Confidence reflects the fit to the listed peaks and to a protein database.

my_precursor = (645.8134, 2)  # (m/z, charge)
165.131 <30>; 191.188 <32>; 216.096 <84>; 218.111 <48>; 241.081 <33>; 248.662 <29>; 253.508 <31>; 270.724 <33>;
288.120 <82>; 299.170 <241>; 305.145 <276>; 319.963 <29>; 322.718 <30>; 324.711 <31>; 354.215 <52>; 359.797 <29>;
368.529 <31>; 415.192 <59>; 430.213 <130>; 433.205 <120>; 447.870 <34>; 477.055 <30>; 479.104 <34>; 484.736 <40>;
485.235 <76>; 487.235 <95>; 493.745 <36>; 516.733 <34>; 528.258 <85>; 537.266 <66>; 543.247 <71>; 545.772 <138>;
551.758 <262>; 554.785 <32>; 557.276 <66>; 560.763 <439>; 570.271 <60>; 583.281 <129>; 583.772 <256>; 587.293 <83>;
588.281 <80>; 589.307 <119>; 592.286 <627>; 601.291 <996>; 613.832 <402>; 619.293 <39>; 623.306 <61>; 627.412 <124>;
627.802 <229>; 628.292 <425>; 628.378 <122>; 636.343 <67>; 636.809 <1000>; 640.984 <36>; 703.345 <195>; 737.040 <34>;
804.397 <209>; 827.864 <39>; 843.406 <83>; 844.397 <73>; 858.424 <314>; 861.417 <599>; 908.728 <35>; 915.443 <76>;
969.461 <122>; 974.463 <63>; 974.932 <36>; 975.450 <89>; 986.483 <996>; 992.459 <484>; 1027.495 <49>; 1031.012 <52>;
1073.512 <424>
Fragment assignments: y2 +QA = 218.111 | y3 +S = 305.145 | y5 +GA = 433.205 | y6 +R = 589.307 | y7 +N = 703.345 | y8 +T = 804.397 | y9 +G = 861.417 | y10 +M = 992.459 | y11++ +Q = 560.763 | b3 +GLQ = 299.170 | b4 +M = 430.213 | b5 +G = 487.235 | b6 +T = 588.281 | b8 +NR = 858.424 | b9 +G = 915.443 | b10 +A = 986.483 | b10++ = 493.745 | b11 +S = 1073.512 | b11++ = 537.266 | b12++ +Q = 601.291 | y3-NH3 = 288.120 | y5-H2O = 415.192 | y9-H2O = 843.406 | y9-NH3 = 844.397 | y11-H2O++ = 551.758 | b6-H2O = 570.271 | b10-NH3 = 969.461 | b10-H2O++ = 484.736 | b10-NH3++ = 485.235 | b11-H2O++ = 528.258 | b12-H2O++ = 592.286 | parent-H2O++ = 636.809 | internal TN = 216.096
Sequences that fit:
1) GLQMGTNRGASQA: firm, 99%
Elemental formula: C50H87N19O19S
Monoisotopic mass: 1289.6146 Da
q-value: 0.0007
From protein: Transgelin-2 (TAGLN2, P37802)
Protein positions: 175-187
Organism: Homo sapiens
Precursor neutral mass: 1289.612 Da
Order not shown by the fragments: G1-L2

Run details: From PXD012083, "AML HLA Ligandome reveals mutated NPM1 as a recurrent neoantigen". The biological source of the sample is Homo sapiens. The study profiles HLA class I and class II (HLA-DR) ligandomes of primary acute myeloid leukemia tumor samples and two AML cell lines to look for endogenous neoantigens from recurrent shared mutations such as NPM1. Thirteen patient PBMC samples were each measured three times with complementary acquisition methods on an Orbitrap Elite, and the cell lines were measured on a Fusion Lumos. The sample: material: peripheral blood mononuclear cells; clinical group: acute myeloid leukemia; extract: HLA-bound peptides (immunoprecipitation). Peptides analyzed as is, no protease digest. Fragmentation method: CID.